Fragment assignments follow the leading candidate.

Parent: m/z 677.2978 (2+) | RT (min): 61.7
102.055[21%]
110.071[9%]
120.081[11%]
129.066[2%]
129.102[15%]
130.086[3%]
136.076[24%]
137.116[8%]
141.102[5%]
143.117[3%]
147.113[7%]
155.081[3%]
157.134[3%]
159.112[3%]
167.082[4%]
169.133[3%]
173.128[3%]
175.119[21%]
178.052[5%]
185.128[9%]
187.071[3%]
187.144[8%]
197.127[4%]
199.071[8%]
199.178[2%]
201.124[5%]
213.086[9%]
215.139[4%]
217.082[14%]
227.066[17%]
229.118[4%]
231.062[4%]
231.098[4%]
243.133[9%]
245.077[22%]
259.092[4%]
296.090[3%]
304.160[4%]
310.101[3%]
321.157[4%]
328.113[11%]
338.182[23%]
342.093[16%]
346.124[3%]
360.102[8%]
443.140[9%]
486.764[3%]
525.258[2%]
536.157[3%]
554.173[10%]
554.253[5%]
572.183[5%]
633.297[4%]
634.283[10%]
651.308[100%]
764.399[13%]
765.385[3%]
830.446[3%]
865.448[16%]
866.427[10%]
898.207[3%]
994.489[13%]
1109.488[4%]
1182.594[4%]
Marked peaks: 175.119 y1 | 338.182 y2 | 554.253 y4 | 651.308 y5 | 764.399 y6 | 865.448 y7 | 994.489 y8 | 245.077 b2 | 360.102 b3 | 321.157 y2-17 | 633.297 y5-18 | 634.283 y5-17 | 227.066 b2-18 | 342.093 b3-18 | 572.183 b5-18 | 102.055 a1 | 217.082 a2 | 187.144 internal TI-28 | 197.127 internal TI-18 | 213.086 internal ET-18 | 215.139 internal TI | 231.062 internal DD | 231.098 internal ET | 328.113 internal DET-18 | 346.124 internal DET | 136.076 Imm-Y
Candidate: EDDETIPSEYR, 0.99
Modified residues: none
Mass error: +5.8 ppm
Matched intensity: 66%
Protein match: Calpastatin (CAST, P20810)
Protein positions: 330-340
Protein's organism: Homo sapiens
Residues the ladder does not order: E1-D2, S8-E9

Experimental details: Sample: Homo sapiens. Recorded for this sample: material: breast tumour tissue (FFPE) spiked with super-SILAC mix. The data were collected using HCD fragmentation.